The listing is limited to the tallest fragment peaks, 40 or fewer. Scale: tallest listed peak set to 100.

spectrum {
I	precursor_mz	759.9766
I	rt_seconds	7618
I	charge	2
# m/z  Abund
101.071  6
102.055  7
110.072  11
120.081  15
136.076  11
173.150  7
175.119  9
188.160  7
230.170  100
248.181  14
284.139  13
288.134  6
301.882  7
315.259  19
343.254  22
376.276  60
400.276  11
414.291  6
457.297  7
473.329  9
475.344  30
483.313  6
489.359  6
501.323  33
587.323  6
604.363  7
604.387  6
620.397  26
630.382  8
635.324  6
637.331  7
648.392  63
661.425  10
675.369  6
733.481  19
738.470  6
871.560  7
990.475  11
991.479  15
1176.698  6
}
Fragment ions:
imm(F) 120.08
whole tag 230.17
int PW 284.14
a1 315.26
b1 343.25
y1 376.28
b2 400.28
a3 473.33
y2 475.34
b3-H2O 483.31
b3 501.32
a4 620.40
b4-H2O 630.38
b4 648.39
y3 661.43
y5 871.56
y8 1176.70
Match: (tmt)-IGTFIPWVK(tmt) (confidence 0.99)
Modified residues: a TMT 6/10/11-plex tag on the N-terminus and a TMT 6/10/11-plex tag on K9 | Theoretical neutral mass: 1517.9376 Da | Precursor error: +0.7 ppm | Matched intensity: 70% | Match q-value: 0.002 | Taxon: Mus musculus | Measured neutral mass: 1517.939 Da

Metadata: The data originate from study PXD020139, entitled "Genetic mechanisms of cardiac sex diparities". Biological source: Mus musculus. Hearts lysed with or without subcellular fractionation, reduced (TCEP), alkylated (CAM), methanol/chloroform precipitated, trypsin digested, TMT 10-plex labelled (adult) or label-free (e9.5), StageTip or high-pH reversed-phase fractionated into 10 fractions, LC-MS/MS on Q Exactive HF. Sample conditions: material: heart; mixed conditions: sexes and strains or genotypes in one TMT set; fraction: 3. The digesting enzyme was trypsin. MS2 spectra: HCD, acquired on Q Exactive HF.